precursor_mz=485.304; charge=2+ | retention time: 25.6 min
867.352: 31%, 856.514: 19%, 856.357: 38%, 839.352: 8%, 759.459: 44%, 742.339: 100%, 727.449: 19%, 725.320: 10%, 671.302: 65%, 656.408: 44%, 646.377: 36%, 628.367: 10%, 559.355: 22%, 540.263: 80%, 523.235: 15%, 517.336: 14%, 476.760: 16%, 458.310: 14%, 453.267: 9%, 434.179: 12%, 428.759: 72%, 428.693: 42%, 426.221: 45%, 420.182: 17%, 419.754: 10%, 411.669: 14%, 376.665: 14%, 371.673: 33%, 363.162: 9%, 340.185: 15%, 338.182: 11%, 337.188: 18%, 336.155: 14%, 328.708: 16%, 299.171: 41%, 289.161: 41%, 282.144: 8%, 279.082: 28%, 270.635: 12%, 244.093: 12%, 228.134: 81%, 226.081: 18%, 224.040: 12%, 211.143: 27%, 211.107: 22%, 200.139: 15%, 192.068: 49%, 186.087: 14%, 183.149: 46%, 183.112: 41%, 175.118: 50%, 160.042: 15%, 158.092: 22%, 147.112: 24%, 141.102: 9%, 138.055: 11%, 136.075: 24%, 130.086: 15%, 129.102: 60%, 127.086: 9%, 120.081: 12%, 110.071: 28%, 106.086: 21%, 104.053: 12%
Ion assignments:
147.112 → y1
517.336 → y4
646.377 → y5
759.459 → y6
856.514 → y7
428.759 → y7++
211.143 → b2
453.267 → b4
129.102 → y1-H2O
130.086 → y1-NH3
628.367 → y5-H2O
419.754 → y7-H2O++
183.149 → a2
Putative peptide: IPLELKEK
Match confidence: 0.99
Formula: C45H80N10O13
Explained intensity: 22%
Backbone bonds with an ion: 5 of 7
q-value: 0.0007
Precursor neutral mass: 968.593 Da

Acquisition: The proteins had been digested by trypsin. The peptides were measured on Q Exactive HF.